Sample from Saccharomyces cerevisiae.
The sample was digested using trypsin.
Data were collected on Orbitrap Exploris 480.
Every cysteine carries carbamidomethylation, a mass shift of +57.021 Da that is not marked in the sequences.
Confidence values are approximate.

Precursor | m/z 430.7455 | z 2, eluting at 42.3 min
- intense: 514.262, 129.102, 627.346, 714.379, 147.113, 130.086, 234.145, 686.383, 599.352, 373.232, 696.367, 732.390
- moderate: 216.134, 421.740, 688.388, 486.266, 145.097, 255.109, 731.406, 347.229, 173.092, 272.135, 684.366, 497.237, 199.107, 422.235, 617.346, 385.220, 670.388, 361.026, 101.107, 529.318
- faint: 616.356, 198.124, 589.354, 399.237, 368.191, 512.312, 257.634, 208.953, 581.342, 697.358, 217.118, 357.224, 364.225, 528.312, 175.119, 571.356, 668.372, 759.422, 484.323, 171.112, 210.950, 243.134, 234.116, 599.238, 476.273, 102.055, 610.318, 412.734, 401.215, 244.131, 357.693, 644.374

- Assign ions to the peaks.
  imm. K (101.107) | imm. E (102.055) | y1-H2O (129.102) | y1-NH3 (130.086) | y1 (147.113) | y2-H2O (216.134) | y2-NH3 (217.118) | y2 (234.145) | internal LE (243.134) | b2-NH3 (255.109) | b4++ (257.634) | b2 (272.135) | y3 (347.229) | a3 (357.224) | b6++ (357.693) | y6-H2O++ (364.225) | b3-NH3 (368.191) | y6++ (373.232) | b3 (385.220) | internal RLE (399.237) | parent-H2O++ (421.740) | parent-NH3++ (422.235) | y4 (476.273) | a4 (486.266) | b4-NH3 (497.237) | b4 (514.262) | y5 (589.354) | a5 (599.352) | b5-NH3 (610.318) | b5 (627.346) | a6 (686.383) | b6-H2O (696.367) | b6-NH3 (697.358) | b6 (714.379)

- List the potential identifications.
  DRLELSK (confidence 0.99)

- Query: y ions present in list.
  y1, y2, y3, y4, y5 and y6.

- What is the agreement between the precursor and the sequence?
  The error is +0.1 ppm, given a calculated m/z of 430.7454.

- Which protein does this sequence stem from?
  PUP1 protein homolog (YIL077C, P40508), residues 50 to 56.